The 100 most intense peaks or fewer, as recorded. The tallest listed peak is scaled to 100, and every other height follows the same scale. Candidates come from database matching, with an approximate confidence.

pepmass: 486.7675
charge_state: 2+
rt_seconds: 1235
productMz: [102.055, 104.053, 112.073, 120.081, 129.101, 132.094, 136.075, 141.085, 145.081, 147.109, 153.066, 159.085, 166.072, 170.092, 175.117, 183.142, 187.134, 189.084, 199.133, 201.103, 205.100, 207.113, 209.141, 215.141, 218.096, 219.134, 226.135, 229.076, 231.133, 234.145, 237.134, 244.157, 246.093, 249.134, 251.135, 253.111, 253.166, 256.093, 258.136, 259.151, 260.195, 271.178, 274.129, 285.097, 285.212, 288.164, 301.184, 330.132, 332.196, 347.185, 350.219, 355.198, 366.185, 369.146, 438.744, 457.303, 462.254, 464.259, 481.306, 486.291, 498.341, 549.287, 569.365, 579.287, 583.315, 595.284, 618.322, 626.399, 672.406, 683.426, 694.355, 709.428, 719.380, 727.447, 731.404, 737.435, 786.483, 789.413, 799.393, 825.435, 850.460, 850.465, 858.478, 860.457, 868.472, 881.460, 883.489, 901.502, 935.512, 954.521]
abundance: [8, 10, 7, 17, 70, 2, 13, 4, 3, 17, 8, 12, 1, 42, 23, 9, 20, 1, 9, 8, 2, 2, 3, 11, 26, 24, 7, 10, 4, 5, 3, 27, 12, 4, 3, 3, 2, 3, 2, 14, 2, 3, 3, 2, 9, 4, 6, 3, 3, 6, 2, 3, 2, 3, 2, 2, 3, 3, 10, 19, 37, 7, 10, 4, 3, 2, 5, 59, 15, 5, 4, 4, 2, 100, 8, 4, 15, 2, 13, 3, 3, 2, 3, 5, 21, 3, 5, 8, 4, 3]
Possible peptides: {"NMTGAPLLR": "95%"}
Modified residues: none
Chemical formula: C41H73N13O12S
Intensity explained: 32%
Cleavages seen: 5 of 8
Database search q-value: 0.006
Observed mass: 971.520 Da
Order not shown by the fragments: G4-A5, P6-L8
Ions assigned: 104.053: imm M, 175.117: y1, 218.096: a2, 246.093: b2, 271.178: y2-NH3, 481.306: y4-NH3, 498.341: y4, 626.399: y6, 709.428: y7-H2O, 727.447: y7, 858.478: y8

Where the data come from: The protease used was trypsin.